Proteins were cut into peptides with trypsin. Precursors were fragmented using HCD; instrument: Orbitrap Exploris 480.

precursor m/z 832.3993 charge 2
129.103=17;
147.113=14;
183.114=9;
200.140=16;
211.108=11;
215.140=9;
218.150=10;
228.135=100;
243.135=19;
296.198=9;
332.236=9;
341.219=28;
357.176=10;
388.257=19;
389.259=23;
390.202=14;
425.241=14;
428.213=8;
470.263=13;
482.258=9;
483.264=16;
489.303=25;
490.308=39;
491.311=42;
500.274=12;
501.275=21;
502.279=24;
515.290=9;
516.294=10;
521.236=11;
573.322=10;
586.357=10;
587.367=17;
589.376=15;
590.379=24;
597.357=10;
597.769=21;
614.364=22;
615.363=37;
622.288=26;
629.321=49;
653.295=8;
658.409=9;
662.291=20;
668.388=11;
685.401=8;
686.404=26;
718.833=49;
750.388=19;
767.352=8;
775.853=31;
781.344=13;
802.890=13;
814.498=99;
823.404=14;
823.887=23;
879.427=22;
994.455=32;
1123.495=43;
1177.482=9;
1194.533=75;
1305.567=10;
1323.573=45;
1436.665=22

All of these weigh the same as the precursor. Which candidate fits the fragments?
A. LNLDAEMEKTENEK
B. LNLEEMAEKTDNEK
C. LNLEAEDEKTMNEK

Selected: C, LNLEAEDEKTMNEK. Matching the b and y ions to the spectrum gives 9 for A, 12 for B and 18 for C.

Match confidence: 99%
Fragment ions: y1 (147.113); y3 (390.202); y4 (521.236); y5 (622.288); y6 (750.388); y7 (879.427); y8 (994.455); y9 (1123.495); y10 (1194.533); y10^2 (597.769); y11 (1323.573); y11^2 (662.291); y12 (1436.665); y12^2 (718.833); y13^2 (775.853); b2 (228.135); b3 (341.219); b4 (470.263); y1-H2O (129.103); y11-H2O (1305.567); b2-NH3 (211.108); b7-H2O (767.352); a2 (200.140); parent-NH3^2 (823.887); int(LE-CO) (215.140); int(LE) (243.135); int(NLE) (357.176); int(NLEA) (428.213)